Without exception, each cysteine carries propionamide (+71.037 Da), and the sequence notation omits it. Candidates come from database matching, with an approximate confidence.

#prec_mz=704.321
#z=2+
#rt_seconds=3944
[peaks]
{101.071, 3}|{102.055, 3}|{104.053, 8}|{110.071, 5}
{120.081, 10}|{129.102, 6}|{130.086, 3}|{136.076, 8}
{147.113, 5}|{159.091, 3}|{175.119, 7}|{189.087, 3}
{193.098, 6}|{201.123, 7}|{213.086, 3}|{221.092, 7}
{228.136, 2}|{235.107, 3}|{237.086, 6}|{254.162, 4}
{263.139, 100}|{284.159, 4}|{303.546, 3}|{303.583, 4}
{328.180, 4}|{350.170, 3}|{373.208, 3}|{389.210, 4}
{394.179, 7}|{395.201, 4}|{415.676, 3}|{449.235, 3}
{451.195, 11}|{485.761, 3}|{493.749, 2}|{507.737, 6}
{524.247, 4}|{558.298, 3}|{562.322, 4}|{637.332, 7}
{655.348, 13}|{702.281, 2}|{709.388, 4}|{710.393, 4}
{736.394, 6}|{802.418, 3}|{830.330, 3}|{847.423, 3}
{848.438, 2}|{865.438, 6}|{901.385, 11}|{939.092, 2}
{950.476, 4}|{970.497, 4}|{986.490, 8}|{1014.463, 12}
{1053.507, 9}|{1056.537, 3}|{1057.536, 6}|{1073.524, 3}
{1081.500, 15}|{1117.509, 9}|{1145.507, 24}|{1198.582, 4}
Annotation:
263.139,y2+
394.179,y3+
254.162,b2+
702.281,b6+
415.676,b7++
901.385,b8+
451.195,b8++
1014.463,b9+
507.737,b9++
1145.507,b10+
1117.509,a10+
101.071,imm Q
102.055,imm E
104.053,imm M
120.081,imm F
Peptide candidates:
1. RPEM(ox)GDQALMPF (confidence 98%)
Mods: oxidation on M4; Calculated monoisotopic mass: 1406.6323 Da; Matched intensity: 48%; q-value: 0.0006; Neutral mass: 1406.627 Da; Termini: one end was not made by the enzyme; Order not shown by the fragments: R1-P2, E3-D6, P11-F12

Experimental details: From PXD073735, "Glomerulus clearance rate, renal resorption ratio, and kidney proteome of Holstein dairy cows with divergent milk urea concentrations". Source species: Bos taurus. Experimental condition: strain: German Holstein; material: kidney cortex and medulla; medium: total mixed ration, 15% crude protein. Digestion: trypsin. Source instrument: Q Exactive HF.